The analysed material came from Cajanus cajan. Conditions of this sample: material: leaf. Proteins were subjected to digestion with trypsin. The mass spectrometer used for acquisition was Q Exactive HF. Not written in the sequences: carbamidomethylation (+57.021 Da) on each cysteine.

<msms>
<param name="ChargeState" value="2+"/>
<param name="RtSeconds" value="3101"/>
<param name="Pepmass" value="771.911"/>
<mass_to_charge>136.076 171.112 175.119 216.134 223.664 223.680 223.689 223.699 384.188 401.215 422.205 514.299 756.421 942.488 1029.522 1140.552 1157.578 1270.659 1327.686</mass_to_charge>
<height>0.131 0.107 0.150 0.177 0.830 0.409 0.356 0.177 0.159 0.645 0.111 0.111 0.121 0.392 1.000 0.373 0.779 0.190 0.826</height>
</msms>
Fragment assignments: 175.119 is y1 +R, 401.215 is y3 +PE, 756.421 is y6 +ELL, 942.488 is y8 +GE, 1157.578 is y10 +QS, 1270.659 is y11 +L, 1327.686 is y12 +G, 216.134 is b2 +SK, 514.299 is b5 +GLQ, 1029.522 is b10, 384.188 is y3-NH3, 1140.552 is y10-NH3, 171.112 is int(GL)
Putative peptide: SKGLQSGEELLPER
Estimated probability: 99%
Mods: none; Chemical formula: C65H111N19O24; Intensity explained: 71%; Bonds covered: 9 of 13; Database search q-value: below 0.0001; Species: Cajanus cajan; Stretches of unproven order: S1-K2, G7-E8, E9-L10, P12-E13